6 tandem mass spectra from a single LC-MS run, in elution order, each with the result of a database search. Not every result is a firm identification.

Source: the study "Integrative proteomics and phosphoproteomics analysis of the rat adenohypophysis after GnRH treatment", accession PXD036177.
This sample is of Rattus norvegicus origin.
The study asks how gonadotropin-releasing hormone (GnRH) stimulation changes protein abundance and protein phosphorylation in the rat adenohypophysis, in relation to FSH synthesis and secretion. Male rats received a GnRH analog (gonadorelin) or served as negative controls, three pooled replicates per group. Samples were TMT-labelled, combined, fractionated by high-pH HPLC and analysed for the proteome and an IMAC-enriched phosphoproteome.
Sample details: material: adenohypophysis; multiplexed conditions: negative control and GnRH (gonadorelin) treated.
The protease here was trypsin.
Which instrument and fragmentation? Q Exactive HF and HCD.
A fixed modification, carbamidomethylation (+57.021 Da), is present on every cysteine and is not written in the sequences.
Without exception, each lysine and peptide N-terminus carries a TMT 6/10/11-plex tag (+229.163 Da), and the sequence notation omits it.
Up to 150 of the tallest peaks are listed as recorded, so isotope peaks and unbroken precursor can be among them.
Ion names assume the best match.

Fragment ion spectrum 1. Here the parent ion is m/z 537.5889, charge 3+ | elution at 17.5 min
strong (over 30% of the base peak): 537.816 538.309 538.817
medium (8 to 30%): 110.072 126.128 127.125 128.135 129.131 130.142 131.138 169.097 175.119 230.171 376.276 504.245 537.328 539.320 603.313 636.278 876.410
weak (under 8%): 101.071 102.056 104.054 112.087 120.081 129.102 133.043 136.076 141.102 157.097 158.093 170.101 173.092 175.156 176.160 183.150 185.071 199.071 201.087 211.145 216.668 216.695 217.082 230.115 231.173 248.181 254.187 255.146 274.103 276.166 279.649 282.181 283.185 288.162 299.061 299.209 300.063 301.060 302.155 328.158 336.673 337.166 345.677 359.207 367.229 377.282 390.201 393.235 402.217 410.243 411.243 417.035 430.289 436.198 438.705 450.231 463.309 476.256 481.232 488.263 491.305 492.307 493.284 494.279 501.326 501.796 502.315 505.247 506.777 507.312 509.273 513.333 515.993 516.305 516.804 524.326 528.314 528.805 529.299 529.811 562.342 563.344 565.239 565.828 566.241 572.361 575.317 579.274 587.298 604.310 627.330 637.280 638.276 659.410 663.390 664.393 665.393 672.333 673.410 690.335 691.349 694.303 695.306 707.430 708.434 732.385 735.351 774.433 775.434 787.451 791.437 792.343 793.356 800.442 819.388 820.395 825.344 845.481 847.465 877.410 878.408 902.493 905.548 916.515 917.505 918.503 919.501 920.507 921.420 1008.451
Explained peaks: y1 +R (175.12), y2 +T (276.17), y3 +C (436.20), y4 +Q[Deamidated] (565.24), y5 +A (636.28), y6 +V (735.35), y8 +EG (921.42), y9 +S (1008.45), b1 +C (390.20), b2 +N (504.25), b3 +V (603.31), b5 +SE (819.39), b6 +G (876.41), y1-NH3 (158.09), b4-H2O (672.33), a2 (476.26), a3 (575.32), SEG internal (274.10), imm E (102.06), imm R-NH3 (112.09), imm C(cam) (133.04), tag ion (230.17), tag reporter (126.13), tag reporter (127.13), tag reporter (128.14), tag reporter (129.13), tag reporter (130.14), tag reporter (131.14), tag ion iso1 (231.17), b2 iso1 (505.25), y4 iso1 (566.24), y5 iso1 (637.28), b5 iso1 (820.40), b6 iso1 (877.41), b6 iso2 (878.41)
Candidates, best first:
  CNVSEGVAQ[Deamidated]CTR 0.99
Modifications: deamidation on Q9; Elemental formula: C60[13C]4H108N19[15N]O24S2; Calculated mass: 1609.7391 Da; Matched intensity: 29%; Bond coverage: 11 of 11; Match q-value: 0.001; Observed mass: 1609.745 Da; Order not fixed by the main ion series: none

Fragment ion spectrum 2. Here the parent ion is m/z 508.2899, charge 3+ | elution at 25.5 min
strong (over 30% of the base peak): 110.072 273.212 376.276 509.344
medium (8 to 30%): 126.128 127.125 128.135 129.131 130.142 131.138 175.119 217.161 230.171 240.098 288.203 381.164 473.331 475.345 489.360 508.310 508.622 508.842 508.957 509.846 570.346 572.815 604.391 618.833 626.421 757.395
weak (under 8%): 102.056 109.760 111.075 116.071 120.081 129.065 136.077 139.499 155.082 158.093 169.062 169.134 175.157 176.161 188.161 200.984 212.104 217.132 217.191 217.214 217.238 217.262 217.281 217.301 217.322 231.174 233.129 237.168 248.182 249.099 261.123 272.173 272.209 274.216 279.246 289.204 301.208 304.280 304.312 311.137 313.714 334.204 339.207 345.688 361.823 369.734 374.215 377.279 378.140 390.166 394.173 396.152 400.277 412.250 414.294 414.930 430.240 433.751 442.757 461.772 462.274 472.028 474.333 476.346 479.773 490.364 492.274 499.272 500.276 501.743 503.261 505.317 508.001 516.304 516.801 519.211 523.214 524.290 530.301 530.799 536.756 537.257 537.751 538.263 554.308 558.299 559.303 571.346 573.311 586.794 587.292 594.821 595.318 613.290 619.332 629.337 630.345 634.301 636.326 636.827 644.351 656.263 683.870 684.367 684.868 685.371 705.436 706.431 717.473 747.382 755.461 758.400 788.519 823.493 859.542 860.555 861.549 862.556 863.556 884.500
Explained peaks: y1 +R (175.12), y2 +P (272.17), y4 +TG (430.24), y6 +GA (558.30), y7 +A (629.34), y9 +GA (757.40), y14++ (618.83), b2 +GI (400.28), b4 +P[Oxidation]G (570.35), b7 +PVG (823.49), y1-NH3 (158.09), tag ion (230.17), tag reporter (126.13), tag reporter (127.13), tag reporter (128.14), tag reporter (129.13), tag reporter (130.14), tag reporter (131.14), tag ion iso1 (231.17), y6 iso1 (559.30), b4 iso1 (571.35), y14++ iso1 (619.33), y7 iso1 (630.35), y9 iso1 (758.40)
Candidates, best first:
  GIP[Oxidation]GPVGAAGATGPR 0.40
Observed mass: 1521.848 Da

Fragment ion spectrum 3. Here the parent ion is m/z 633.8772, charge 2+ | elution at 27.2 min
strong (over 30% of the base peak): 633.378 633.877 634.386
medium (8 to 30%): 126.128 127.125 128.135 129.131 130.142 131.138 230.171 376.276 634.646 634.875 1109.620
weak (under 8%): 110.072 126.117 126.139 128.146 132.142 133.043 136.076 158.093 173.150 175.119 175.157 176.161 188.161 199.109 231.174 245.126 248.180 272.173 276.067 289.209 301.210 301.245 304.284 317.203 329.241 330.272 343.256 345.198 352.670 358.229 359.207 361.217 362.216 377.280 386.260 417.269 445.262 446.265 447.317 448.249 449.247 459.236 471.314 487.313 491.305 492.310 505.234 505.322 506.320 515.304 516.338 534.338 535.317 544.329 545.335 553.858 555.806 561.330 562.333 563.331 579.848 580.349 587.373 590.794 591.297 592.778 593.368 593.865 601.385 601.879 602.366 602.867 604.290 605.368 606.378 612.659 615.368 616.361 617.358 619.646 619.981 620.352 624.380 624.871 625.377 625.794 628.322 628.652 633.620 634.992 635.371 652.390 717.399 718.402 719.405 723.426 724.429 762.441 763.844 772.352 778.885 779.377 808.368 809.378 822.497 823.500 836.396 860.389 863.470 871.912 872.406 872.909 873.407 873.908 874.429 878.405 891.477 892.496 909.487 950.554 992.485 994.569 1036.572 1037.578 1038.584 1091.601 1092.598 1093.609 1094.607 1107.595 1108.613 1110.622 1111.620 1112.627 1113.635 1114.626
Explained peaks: y1 +K (376.28), y2 +E (505.32), y3 +F (652.39), y4 +A (723.43), y4++ (362.22), y5 +V (822.50), y6 +Q (950.55), b1 +S (317.20), b2 +Q (445.26), b3 +V (544.33), b4 +A (615.37), b5 +F (762.44), b6 +E (891.48), y2-H2O (487.31), a1 (289.21), a2 (417.27), a3 (516.34), a4 (587.37), p-H2O++ (624.87), p++ (633.88), tag ion (230.17), tag reporter (126.12), tag reporter (126.13), tag reporter (127.13), tag reporter (128.14), tag reporter (129.13), tag reporter (130.14), tag reporter (131.14), tag reporter iso1 (132.14), tag ion iso1 (231.17), y1 iso1 (377.28), b2 iso1 (446.27), b3 iso1 (545.34), p-H2O++ iso1 (625.38), y4 iso1 (724.43), y5 iso1 (823.50)
Candidates, best first:
  SQVAFEK 0.99
Modifications: only the fixed ones; Elemental formula: C52[13C]8H97N11[15N]2O16; Calculated mass: 1265.7385 Da; Matched intensity: 48%; Bond coverage: 6 of 6; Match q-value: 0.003; Observed mass: 1265.740 Da; Order not fixed by the main ion series: none

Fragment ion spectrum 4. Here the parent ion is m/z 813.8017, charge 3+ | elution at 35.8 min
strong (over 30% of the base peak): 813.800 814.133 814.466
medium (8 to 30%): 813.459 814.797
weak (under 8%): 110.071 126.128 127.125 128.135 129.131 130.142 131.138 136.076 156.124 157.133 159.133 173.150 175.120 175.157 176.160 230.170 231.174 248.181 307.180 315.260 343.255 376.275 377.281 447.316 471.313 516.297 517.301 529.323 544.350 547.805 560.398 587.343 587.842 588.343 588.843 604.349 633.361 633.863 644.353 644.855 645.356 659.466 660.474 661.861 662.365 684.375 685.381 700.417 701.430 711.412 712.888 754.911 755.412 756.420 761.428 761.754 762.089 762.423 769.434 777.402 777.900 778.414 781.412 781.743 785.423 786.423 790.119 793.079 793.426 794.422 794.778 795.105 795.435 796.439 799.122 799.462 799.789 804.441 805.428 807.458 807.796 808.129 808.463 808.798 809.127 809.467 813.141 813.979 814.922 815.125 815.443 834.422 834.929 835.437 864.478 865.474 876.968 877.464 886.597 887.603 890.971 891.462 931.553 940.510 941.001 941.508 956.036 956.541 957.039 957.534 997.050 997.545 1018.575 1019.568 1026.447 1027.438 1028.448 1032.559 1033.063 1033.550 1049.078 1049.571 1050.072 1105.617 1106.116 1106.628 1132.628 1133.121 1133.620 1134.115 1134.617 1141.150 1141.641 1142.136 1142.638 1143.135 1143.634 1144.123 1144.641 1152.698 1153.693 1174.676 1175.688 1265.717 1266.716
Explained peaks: y1 +K (376.28), y2 +A (447.32), y3 +I (560.40), y4 +V (659.47), y6 +NI (886.60), y8 +HE[Cation:Na] (1174.68), y8++ (587.84), y12++ (956.04), y14++ +GE (1049.08), b1 +L (343.26), b3 +GE (529.32), b5 +TY (793.43), b7 +KD (1265.72), b7++ (633.36), b9++ +HE[Cation:Na] (777.40), b10++ +N (834.42), b11++ +I (890.97), b12++ +V (940.51), b13++ +I (997.05), b14++ +A (1032.56), a1 (315.26), p-H2O+++ (807.80), p+++ (813.80), imm H (110.07), imm Y (136.08), tag ion (230.17), tag reporter (126.13), tag reporter (127.13), tag reporter (128.14), tag reporter (129.13), tag reporter (130.14), tag reporter (131.14), tag ion iso1 (231.17), y1 iso1 (377.28), y8++ iso1 (588.34), y8++ iso2 (588.84), b7++ iso1 (633.86), y4 iso1 (660.47), b9++ iso1 (777.90), b5 iso1 (794.42), p-H2O+++ iso1 (808.13), p-H2O+++ iso2 (808.46), p-H2O+++ iso3 (808.80), p+++ iso1 (814.13), p+++ iso2 (814.47), p+++ iso3 (814.80), b10++ iso1 (834.93), b10++ iso2 (835.44), y6 iso1 (887.60), y12++ iso1 (956.54), y12++ iso2 (957.04), y12++ iso3 (957.53), b13++ iso1 (997.55), b14++ iso1 (1033.06), y14++ iso1 (1049.57), y14++ iso2 (1050.07), y8 iso1 (1175.69), b7 iso1 (1266.72)
Candidates, best first:
  LGETYKDHENIVIAK with a sodium ion in place of a proton (+21.982 Da) (unlocalised) 0.90
Observed mass: 2438.383 Da

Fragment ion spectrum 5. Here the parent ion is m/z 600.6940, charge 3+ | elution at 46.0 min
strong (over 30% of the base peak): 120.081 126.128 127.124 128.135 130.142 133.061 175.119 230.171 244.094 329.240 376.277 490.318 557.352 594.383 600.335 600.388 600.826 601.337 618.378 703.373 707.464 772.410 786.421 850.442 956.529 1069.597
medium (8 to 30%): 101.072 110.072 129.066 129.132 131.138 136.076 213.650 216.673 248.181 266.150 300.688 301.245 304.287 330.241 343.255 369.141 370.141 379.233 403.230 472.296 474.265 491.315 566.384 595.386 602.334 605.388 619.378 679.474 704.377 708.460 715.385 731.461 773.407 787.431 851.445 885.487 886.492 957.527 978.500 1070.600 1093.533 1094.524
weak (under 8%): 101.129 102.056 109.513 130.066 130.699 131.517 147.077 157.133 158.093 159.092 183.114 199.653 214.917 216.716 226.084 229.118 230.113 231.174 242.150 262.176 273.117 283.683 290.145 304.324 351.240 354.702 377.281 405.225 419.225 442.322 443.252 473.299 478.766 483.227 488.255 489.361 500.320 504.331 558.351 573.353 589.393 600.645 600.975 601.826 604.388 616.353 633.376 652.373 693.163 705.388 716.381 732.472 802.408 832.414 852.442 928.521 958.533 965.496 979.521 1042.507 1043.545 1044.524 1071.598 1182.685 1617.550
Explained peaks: y1 +K (376.28), y2 +N (490.32), y3 +Q (618.38), y4 +I (731.46), b1 +I (343.26), b2 +E (472.30), b4 +QN[Deamidated] (715.39), b5 +G (772.41), b6 +L (885.49), b7 +A (956.53), b8 +L (1069.60), b9 +I (1182.69), GLA internal (242.15), imm Q (101.07), imm E (102.06), tag ion (230.17), tag reporter (126.13), tag reporter (127.12), tag reporter (128.14), tag reporter (129.13), tag reporter (130.14), tag reporter (131.14), tag ion iso1 (231.17), y1 iso1 (377.28), y3 iso1 (619.38), b4 iso1 (716.38), b5 iso1 (773.41), b6 iso1 (886.49), b7 iso1 (957.53), b7 iso2 (958.53), b8 iso1 (1070.60), b8 iso2 (1071.60)
Candidates, best first:
  IEQN[Deamidated]GLALIQNK 0.98
Modifications: deamidation on N4; Elemental formula: C74[13C]8H140N18[15N]2O24; Calculated mass: 1799.0558 Da; Matched intensity: 34%; Bond coverage: 10 of 11; Observed mass: 1799.060 Da; Order not fixed by the main ion series: Q3-N4

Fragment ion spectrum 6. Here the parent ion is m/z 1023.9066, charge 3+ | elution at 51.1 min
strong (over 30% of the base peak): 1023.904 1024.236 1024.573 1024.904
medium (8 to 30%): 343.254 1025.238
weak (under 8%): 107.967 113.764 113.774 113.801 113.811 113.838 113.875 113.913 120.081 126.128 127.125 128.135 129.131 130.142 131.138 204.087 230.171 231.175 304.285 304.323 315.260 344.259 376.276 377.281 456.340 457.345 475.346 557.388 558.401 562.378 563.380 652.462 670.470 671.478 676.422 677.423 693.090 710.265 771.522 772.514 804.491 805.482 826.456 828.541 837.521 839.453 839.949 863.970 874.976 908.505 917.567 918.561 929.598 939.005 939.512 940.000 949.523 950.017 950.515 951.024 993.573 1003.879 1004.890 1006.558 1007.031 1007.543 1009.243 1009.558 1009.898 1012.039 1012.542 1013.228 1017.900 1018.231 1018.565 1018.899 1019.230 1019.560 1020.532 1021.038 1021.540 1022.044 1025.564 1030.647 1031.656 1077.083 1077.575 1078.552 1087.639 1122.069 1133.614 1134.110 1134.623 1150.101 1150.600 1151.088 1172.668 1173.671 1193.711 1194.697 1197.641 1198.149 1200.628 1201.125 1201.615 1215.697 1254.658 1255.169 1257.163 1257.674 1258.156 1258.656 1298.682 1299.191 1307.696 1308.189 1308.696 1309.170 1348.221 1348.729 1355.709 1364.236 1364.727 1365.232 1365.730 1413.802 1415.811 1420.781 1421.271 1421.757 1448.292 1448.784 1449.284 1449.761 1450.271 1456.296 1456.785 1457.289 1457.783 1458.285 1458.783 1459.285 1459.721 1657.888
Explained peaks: none
Candidates, best first: unknown
Observed mass: 3068.698 Da